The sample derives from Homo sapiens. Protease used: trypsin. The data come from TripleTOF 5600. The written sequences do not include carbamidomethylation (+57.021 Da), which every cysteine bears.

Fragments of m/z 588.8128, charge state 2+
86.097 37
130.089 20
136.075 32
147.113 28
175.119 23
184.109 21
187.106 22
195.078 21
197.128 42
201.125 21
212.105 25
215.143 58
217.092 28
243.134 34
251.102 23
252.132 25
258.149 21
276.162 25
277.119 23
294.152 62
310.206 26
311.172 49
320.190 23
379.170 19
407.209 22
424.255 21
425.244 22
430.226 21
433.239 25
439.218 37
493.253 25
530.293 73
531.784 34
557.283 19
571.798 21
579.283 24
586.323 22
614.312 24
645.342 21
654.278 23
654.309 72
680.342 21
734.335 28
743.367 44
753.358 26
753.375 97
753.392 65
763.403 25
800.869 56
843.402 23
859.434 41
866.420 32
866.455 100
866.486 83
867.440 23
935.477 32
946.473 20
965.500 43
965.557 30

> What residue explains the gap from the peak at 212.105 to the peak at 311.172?
The peaks are 99.067 apart, matching valine (V) with residue mass 99.068.

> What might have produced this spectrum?
1) NPVLVSQYEK [almost certain, 99%]

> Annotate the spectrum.
866.455 y7; 753.375 y6; 654.309 y5; 311.172 b3; 439.218 y3; 86.097 imm. L/I; 136.075 imm. Y; 147.113 y1; 212.105 b2; 184.109 a2; 195.078 b2-NH3; 424.255 b4

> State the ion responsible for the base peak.
m/z 866.455 = y7; the last 7 residues (LVSQYEK), charge 1+.

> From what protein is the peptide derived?
Archaemetzincin-2 (AMZ2, Q86W34), residues 19 to 28.

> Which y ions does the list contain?
y1, y3, y5, y6 and y7.